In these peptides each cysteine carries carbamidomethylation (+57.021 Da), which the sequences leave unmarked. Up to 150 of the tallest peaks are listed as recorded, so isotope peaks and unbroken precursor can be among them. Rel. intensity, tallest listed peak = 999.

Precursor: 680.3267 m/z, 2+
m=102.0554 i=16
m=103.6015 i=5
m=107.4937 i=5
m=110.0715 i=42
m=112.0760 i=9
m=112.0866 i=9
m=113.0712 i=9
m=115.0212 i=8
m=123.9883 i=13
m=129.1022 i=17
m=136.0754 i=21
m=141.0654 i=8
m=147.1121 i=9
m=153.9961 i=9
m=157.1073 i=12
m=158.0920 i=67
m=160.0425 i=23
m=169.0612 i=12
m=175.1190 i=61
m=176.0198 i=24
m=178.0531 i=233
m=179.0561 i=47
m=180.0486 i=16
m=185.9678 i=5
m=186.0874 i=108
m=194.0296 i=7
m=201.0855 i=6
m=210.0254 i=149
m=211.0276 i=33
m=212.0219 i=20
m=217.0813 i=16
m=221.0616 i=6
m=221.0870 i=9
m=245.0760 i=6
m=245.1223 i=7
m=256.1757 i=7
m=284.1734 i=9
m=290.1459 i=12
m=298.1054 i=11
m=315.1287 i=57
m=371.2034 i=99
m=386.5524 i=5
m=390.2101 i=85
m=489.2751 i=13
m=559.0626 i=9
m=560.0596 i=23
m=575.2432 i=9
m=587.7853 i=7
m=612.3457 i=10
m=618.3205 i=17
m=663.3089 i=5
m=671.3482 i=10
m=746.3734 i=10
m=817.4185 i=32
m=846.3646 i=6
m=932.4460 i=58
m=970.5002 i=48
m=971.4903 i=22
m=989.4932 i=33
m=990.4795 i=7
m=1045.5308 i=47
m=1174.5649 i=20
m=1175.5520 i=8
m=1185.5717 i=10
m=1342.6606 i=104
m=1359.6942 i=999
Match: NAELDAQEAKDR - confident, 99%
Modifications: none
Molecular formula: C54H90N18O23
Monoisotopic mass: 1358.6426 Da
Bond coverage: 9 of 11
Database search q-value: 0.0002
Observed mass: 1358.639 Da
Residues whose order the peaks leave open: N1-A2, A9-K10
Labelled peaks: 102.0554 E immonium, 112.0866 R-NH3 immonium, 157.1073 y1-H2O, 158.0920 a2, 169.0612 b2-NH3, 175.1190 y1, 186.0874 b2, 290.1459 y2, 298.1054 b3-NH3, 315.1287 b3, 489.2751 y4, 587.7853 y10(2+), 618.3205 y5, 746.3734 y6, 817.4185 y7, 932.4460 y8, 1045.5308 y9, 1174.5649 y10

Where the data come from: The enzyme used for digestion was trypsin. Instrument | Orbitrap Fusion. Note that fragments of known charge are reported as if singly charged.